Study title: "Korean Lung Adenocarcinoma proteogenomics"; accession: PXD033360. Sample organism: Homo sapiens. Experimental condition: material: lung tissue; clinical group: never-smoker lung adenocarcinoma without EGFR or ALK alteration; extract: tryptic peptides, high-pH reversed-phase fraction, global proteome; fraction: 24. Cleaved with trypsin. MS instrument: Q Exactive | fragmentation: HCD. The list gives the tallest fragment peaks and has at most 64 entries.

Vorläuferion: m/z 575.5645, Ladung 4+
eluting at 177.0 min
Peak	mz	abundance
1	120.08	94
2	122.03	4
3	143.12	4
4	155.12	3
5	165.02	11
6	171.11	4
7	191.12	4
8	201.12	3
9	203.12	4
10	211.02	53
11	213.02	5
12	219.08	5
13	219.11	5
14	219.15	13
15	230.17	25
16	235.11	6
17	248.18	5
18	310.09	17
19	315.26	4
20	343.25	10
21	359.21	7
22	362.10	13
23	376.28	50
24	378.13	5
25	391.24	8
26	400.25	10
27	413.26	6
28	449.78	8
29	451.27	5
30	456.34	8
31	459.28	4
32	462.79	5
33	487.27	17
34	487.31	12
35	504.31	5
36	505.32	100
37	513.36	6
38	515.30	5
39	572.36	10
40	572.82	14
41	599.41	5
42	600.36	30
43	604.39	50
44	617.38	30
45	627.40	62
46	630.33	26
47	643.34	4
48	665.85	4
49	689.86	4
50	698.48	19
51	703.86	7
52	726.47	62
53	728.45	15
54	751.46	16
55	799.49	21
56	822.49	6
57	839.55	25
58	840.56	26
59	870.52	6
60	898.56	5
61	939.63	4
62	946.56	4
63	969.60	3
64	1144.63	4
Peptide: EQLK[TMT6plex]AVMDDFAAFVEK[TMT6plex]
Match probability: 99%
Formula: C99[13C]8H169N21[15N]2O30S
Precursor error: -2.0 ppm
Explained intensity: 51%
Cleavages seen: 12 of 15
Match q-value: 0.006
Protein match: Albumin (ALB, P02768)
Protein positions: 566-581
Organism: Homo sapiens
Measured neutral mass: 2298.229 Da
Residues the ladder does not order: E1-K4
Assigned peaks: [(505.32, "y2+"), (120.08, "Imm-F"), (376.28, "y1+"), (604.39, "y3+"), (630.33, "b9++"), (230.17, "tag ion"), (799.49, "b5+"), (751.46, "y4+"), (728.45, "b4+"), (572.82, "b8++"), (362.10, "int(MDD)"), (487.31, "y2-H2O+"), (400.25, "b5++"), (391.24, "b5-H2O++"), (449.78, "b6++"), (703.86, "b10++"), (822.49, "y5+"), (378.13, "int(DDF)"), (599.41, "int(QLK[TMT6plex])"), (515.30, "b7++"), (898.56, "b6+"), (219.11, "int(FA)"), (191.12, "int(FA-CO)"), (171.11, "int(AV)"), (1144.63, "b8+"), (143.12, "int(AV-CO)")]